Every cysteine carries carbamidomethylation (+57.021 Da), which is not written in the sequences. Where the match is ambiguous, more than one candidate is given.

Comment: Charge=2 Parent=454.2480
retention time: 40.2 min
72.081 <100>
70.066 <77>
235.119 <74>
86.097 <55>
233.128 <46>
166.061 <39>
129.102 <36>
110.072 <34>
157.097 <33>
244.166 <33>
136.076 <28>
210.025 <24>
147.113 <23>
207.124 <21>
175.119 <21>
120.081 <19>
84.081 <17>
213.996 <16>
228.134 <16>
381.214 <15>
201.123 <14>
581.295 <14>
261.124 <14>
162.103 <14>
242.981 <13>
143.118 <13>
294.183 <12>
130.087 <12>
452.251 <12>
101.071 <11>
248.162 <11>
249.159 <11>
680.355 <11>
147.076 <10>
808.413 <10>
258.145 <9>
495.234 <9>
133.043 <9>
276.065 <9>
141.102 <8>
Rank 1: VGAVEASFK (confidence 99%)
Modified residues: none
Elemental formula: C41H66N10O13
Theoretical neutral mass: 906.4811 Da
Precursor error: +0.4 ppm
Cleavages seen: 8 of 8
Neutral mass: 906.481 Da
Peptide ends: one end was not made by the enzyme
Order not shown by the fragments: none
Ions assigned:
immonium V 72.081
immonium K-NH3 84.081
immonium F 120.081
a2 129.102
y1-NH3 130.087
y1 147.113
b2 157.097
b3 228.134
y2 294.183
y3 381.214
y4 452.251
y5 581.295
y6 680.355
y8 808.413

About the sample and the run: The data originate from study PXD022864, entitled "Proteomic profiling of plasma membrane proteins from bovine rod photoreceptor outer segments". The study's record names Bos taurus and Mus musculus. The sample: material: retina serial section; section number: 2. Peptides were produced with trypsin as the protease. Fragmentation by HCD; spectra measured on Q Exactive HF.